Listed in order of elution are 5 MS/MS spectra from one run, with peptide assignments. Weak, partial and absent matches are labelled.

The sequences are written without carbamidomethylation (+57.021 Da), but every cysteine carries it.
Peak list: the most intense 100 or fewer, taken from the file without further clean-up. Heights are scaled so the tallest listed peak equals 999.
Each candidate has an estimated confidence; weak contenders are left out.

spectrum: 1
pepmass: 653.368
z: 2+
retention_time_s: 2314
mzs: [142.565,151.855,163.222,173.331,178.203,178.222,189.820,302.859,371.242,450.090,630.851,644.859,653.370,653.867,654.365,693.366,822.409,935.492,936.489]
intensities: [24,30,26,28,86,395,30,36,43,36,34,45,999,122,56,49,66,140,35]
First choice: K(gg)KLEQLYNR
Match confidence: fair, 65%
Other possibilities: KK(gg)LEQLYNR (speculative, 25%)
The site of the modification is ambiguous.
Peak assignments (first sequence): 371.242 = b2, 644.859 = precursor-NH3^2+, 653.370 = precursor^2+, 653.867 = precursor^2+ iso1, 654.365 = precursor^2+ iso2, 693.366 = y5, 822.409 = y6, 935.492 = y7, 936.489 = y7 iso1

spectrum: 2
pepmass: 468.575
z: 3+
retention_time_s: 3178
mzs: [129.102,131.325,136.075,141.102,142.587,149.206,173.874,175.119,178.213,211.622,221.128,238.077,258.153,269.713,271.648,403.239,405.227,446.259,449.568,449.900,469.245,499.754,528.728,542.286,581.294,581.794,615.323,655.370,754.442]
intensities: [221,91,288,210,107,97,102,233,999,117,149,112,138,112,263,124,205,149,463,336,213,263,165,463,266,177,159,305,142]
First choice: K(gg)YDEVLHMVR
Match confidence: firm, 99%
Mods: a diglycine remnant of ubiquitin on K1 | Bonds covered: 7 of 9 | Residues the ladder does not order: D3-E4, M8-V9
Peak assignments: 136.075 = imm(Y), 175.119 = y1, 271.648 = y4^2+, 405.227 = y3, 499.754 = y8^2+, 542.286 = y4, 581.294 = y9^2+, 581.794 = y9^2+ iso1, 655.370 = y5, 754.442 = y6

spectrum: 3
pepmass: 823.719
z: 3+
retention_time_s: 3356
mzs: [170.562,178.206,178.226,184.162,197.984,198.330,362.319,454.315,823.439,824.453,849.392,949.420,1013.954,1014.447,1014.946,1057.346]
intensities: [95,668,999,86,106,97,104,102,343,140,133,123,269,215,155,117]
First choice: SLK(gg)EAENLMQEEHDNQANVR
Match confidence: tentative, 60%
Other possibilities: none of these (tentative, 40%)
Peak assignments: 849.392 = y14^2+, 949.420 = y16^2+, 1013.954 = y17^2+, 1014.447 = y17^2+ iso1, 1014.946 = y17^2+ iso2

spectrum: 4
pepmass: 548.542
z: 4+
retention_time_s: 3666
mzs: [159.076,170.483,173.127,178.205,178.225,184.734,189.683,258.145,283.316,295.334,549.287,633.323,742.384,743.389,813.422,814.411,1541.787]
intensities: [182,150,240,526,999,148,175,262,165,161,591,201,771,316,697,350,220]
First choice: SAVADK(gg)HELLSLASSNHLGK
Match confidence: good, 90%
Mods: a diglycine remnant of ubiquitin on K6 | Bonds covered: 5 of 19 | Residues the ladder does not order: S1-A2, A4-S11, S14-K20
Peak assignments: 159.076 = b2, 258.145 = b3, 633.323 = b11^2+, 742.384 = y7, 743.389 = y7 iso1, 813.422 = y8

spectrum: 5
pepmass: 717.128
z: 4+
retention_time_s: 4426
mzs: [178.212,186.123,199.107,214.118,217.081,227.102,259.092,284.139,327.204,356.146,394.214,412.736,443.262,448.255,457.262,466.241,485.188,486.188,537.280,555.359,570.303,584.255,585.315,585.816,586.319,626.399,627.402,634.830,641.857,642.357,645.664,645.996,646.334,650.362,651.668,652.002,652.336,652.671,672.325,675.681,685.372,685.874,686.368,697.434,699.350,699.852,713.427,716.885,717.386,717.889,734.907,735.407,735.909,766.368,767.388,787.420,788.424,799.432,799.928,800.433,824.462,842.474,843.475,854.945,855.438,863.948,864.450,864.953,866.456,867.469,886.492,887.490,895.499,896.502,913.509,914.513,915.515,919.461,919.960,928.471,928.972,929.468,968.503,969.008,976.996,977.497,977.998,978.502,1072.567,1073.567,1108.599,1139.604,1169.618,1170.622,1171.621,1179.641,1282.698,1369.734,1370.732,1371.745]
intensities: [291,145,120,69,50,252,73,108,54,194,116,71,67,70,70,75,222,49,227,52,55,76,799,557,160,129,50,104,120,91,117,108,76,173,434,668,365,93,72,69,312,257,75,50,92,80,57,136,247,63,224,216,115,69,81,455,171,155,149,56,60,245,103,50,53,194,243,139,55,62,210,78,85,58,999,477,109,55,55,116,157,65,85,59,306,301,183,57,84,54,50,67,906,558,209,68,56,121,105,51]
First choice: K(gg)LKAASEAPEEEVSLPWVHLAYQR
Match confidence: tentative, 60%
Other possibilities: KLK(gg)AASEAPEEEVSLPWVHLAYQR (speculative, 35%)
The site of the modification is ambiguous.
Peak assignments (first sequence): 199.107 = PE-CO internal, 217.081 = SE internal, 227.102 = PE internal, 259.092 = EE internal, 284.139 = PW internal, 356.146 = PEE internal, 394.214 = y6^2+, 412.736 = b7-H2O^2+, 448.255 = b8-H2O^2+, 457.262 = b8^2+, 466.241 = y3, 485.188 = PEEE internal, 486.188 = PEEE internal iso1, 537.280 = y4, 555.359 = b4, 570.303 = b10^2+, 584.255 = PEEEV internal, 585.315 = y9^2+, 585.816 = y9^2+ iso1, 586.319 = y9^2+ iso2, 626.399 = b5, 627.402 = b5 iso1, 634.830 = b11^2+, 641.857 = y10^2+, 642.357 = y10^2+ iso1, 650.362 = y5, 651.668 = y16^3+, 652.002 = y16^3+ iso1, 652.336 = y16^3+ iso2, 652.671 = y16^3+ iso3, 685.372 = y11^2+, 685.874 = y11^2+ iso1, 699.350 = b12^2+, 699.852 = b12^2+ iso1, 713.427 = b6, 734.907 = y12^2+, 735.407 = y12^2+ iso1, 735.909 = y12^2+ iso2, 787.420 = y6, 788.424 = y6 iso1, 799.432 = y13^2+, 799.928 = y13^2+ iso1, 800.433 = y13^2+ iso2, 824.462 = b7-H2O, 842.474 = b7, 843.475 = b7 iso1, 854.945 = y14-H2O^2+, 863.948 = y14^2+, 864.450 = y14^2+ iso1, 864.953 = y14^2+ iso2, 886.492 = y7, 887.490 = y7 iso1, 895.499 = b8-H2O, 896.502 = b8-H2O iso1, 913.509 = b8, 914.513 = b8 iso1, 915.515 = b8 iso2, 919.461 = y15-H2O^2+, 919.960 = y15-H2O^2+ iso1, 928.471 = y15^2+, 928.972 = y15^2+ iso1, 929.468 = y15^2+ iso2, 976.996 = y16^2+, 977.497 = y16^2+ iso1, 977.998 = y16^2+ iso2, 978.502 = y16^2+ iso3, 1072.567 = y8, 1073.567 = y8 iso1, 1139.604 = b10, 1169.618 = y9, 1170.622 = y9 iso1, 1171.621 = y9 iso2, 1282.698 = y10, 1369.734 = y11, 1370.732 = y11 iso1, 1371.745 = y11 iso2

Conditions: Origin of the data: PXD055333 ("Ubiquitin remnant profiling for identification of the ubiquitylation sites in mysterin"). Sample: Homo sapiens. Experimental condition: strain: HEK293T; material: cells; genotype: mysterin RING finger and RZ finger mutant (H4014N/H4509A) overexpression; extract: K-ε-GG ubiquitin remnant peptide enrichment. Proteolytic enzyme: trypsin. The peptide ions were fragmented by HCD; the mass spectrometer was Orbitrap Fusion Lumos.